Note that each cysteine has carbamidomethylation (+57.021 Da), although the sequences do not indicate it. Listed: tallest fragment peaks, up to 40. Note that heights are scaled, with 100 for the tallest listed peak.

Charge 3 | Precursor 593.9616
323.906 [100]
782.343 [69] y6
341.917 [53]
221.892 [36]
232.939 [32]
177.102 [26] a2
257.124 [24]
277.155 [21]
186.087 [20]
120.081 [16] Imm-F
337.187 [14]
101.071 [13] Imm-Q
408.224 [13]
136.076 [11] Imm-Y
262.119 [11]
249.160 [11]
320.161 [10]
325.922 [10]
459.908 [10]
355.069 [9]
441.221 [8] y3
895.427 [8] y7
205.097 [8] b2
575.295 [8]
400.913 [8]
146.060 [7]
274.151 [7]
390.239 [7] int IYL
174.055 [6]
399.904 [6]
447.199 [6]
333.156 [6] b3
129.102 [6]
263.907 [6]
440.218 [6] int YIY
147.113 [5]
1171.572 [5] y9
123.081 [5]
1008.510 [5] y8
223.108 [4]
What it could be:
- GFQYIYLIPEDHER [0.99]
Precursor error: +0.1 ppm
Explained intensity: 29%
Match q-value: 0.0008
Precursor neutral mass: 1778.863 Da
Residues whose order the peaks leave open: G1-F2, Y4-I5, P9-D11, H12-R14

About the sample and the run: Species of origin: Nicotiana benthamiana. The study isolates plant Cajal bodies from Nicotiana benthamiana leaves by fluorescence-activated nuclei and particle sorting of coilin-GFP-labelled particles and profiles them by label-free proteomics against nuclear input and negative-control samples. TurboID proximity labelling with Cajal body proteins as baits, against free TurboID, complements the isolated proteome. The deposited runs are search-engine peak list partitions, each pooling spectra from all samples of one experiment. Sample conditions: material: leaf; extract: streptavidin-enriched biotinylated proteins; treatment: biotin labelling; method: Q Exactive HF, top7; pooled peak list. Digestion enzyme: trypsin. Charge deconvolution was applied to those fragments whose charge was readable.